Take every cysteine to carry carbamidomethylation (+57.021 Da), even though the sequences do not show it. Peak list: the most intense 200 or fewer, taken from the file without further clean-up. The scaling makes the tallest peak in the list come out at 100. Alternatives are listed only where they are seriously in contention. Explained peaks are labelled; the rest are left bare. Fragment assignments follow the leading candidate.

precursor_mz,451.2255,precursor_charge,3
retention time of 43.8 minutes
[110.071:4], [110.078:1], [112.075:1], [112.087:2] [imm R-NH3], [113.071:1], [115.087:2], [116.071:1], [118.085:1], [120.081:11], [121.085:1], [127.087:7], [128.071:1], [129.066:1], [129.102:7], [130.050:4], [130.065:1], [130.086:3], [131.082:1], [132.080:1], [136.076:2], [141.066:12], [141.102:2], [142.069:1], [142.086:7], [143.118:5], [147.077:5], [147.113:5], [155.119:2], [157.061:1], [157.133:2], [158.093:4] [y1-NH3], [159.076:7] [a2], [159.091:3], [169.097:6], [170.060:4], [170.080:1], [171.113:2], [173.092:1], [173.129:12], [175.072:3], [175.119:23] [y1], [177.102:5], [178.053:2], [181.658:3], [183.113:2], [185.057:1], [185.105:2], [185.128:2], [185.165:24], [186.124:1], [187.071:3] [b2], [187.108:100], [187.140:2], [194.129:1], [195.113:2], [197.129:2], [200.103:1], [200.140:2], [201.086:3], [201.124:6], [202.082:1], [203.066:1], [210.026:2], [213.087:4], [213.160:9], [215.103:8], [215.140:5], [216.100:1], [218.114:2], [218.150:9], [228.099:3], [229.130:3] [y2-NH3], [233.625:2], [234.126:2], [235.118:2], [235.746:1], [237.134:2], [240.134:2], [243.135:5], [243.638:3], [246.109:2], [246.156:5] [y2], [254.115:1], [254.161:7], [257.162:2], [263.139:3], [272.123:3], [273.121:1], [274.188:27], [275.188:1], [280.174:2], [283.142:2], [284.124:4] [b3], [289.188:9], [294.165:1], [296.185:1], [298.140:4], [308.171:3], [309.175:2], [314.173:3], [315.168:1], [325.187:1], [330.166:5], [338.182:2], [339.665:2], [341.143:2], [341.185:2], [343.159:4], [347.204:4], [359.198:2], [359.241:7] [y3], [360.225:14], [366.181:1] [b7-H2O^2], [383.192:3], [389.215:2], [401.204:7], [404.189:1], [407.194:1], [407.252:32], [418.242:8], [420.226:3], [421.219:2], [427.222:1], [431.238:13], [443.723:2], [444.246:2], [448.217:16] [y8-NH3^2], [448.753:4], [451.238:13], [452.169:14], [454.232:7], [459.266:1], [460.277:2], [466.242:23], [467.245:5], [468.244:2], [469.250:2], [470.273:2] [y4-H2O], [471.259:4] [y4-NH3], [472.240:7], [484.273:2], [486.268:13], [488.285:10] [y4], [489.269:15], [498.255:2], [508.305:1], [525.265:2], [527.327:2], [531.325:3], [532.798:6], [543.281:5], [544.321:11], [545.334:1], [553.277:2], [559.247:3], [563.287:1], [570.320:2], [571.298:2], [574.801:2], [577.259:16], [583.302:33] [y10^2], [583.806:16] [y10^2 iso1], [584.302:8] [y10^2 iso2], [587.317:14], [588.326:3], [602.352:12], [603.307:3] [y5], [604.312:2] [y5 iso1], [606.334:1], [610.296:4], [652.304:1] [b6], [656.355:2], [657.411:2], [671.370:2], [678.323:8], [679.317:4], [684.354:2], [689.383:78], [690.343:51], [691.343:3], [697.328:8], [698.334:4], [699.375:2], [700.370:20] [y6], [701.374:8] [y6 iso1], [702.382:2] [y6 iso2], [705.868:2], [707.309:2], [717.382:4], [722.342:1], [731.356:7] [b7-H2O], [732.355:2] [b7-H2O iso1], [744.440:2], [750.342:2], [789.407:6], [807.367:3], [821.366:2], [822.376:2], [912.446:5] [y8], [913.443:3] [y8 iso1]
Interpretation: ADPRPDPDELAR, 99%
Modified residues: none | Chemical formula: C56H90N18O21 | Calculated monoisotopic mass: 1350.6528 Da | Precursor mass error: +1.4 ppm | Bond coverage: 9 of 11 | Source protein: Purine nucleoside phosphorylase (punA, P9WP01) | Measured neutral mass: 1350.655 Da | Order not shown by the fragments: A1-D2, P5-D6
Another precursor seems to contribute: TGSLIGAAGR [z=2] - 246.109 = b3; 431.238 = y5; 544.321 = y6; 671.370 = b8; 744.440 = y8

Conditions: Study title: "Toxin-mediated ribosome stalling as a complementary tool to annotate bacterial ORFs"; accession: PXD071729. The biological source of the sample is Mycobacterium tuberculosis H37Rv. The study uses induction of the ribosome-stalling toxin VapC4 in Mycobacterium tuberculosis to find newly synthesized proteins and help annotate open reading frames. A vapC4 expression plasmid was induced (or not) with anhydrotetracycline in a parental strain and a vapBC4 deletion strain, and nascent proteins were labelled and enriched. Proteolysis: trypsin. Acquired on Orbitrap Eclipse.